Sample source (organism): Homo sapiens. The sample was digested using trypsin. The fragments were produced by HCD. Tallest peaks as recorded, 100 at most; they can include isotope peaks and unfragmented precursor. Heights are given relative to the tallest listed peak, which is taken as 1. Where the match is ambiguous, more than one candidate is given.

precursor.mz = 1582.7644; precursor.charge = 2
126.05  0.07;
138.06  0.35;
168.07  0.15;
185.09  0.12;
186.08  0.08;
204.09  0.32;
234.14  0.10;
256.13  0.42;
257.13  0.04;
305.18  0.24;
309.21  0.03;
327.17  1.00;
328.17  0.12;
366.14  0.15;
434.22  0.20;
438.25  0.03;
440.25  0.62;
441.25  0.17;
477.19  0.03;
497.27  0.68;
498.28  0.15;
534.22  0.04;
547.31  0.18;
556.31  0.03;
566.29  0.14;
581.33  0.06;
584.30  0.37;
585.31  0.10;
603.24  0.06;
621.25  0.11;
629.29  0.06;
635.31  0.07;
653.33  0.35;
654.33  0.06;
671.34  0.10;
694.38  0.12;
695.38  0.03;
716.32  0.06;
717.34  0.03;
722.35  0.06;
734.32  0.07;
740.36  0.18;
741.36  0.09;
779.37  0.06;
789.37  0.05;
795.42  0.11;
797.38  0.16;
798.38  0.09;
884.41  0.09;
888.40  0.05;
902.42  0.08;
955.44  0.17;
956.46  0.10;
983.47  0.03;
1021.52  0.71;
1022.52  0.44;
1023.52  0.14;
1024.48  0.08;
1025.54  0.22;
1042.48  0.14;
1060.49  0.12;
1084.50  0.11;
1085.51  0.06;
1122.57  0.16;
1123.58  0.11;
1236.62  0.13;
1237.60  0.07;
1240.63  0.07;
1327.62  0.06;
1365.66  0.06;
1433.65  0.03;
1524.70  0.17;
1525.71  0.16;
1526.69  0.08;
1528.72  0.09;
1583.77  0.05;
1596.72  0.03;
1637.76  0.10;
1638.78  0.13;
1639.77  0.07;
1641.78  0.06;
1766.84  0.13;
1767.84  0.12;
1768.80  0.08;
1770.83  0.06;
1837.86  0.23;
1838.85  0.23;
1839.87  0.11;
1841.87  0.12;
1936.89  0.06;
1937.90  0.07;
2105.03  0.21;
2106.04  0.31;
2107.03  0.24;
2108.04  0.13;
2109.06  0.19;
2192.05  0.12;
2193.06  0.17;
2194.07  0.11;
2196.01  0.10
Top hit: [Acetyl]-AAAALGSSSGSASPAVAELC[Carbamidomethyl]QNTPETFLEASK
Probability: 0.99
Formula: C133H214N36O51S
Calculated mass: 3163.4979 Da
Mass error: +5.2 ppm
Matched intensity: 73%
Source protein: Peptide-N(4)-(N-acetyl-beta-glucosaminyl)asparagine amidase (NGLY1, Q96IV0)
Species: Homo sapiens
Measured neutral mass: 3163.514 Da
Order not fixed by the main ion series: A1-A2, S9-S11, P14-V16, C20-Q21, P24-E25, S31-K32
What each peak is:
m/z 185.09: b2
m/z 234.14: y2
m/z 256.13: b3
m/z 257.13: b3 M+1
m/z 305.18: y3
m/z 327.17: b4
m/z 328.17: b4 M+1
m/z 434.22: y4
m/z 440.25: b5
m/z 441.25: b5 M+1
m/z 497.27: b6
m/z 498.28: b6 M+1
m/z 547.31: y5
m/z 556.31: a7
m/z 566.29: b7-H2O
m/z 581.33: int PAVAEL
m/z 584.30: b7
m/z 585.31: b7 M+1
m/z 653.33: b8-H2O
m/z 654.33: b8-H2O M+1
m/z 671.34: b8
m/z 694.38: y6
m/z 695.38: y6 M+1
m/z 740.36: b9-H2O
m/z 795.42: y7
m/z 797.38: b10-H2O
m/z 798.38: b10-H2O M+1
m/z 884.41: b11-H2O
m/z 902.42: b11
m/z 955.44: b12-H2O
m/z 956.46: b12-H2O M+1
m/z 1021.52: y9
m/z 1022.52: y9 M+1
m/z 1023.52: y9 M+2
m/z 1042.48: b13-H2O
m/z 1060.49: b13
m/z 1122.57: y10
m/z 1123.58: y10 M+1
m/z 1236.62: y11
m/z 1327.62: b16
m/z 1524.70: y13
m/z 1525.71: y13 M+1
m/z 1637.76: y14
m/z 1766.84: y15
m/z 1767.84: y15 M+1
m/z 1837.86: y16
m/z 1838.85: y16 M+1
m/z 2105.03: y19
m/z 2106.04: y19 M+1
m/z 2107.03: y19 M+2
m/z 2108.04: y19 M+3
m/z 2192.05: y20
m/z 2193.06: y20 M+1
m/z 2194.07: y20 M+2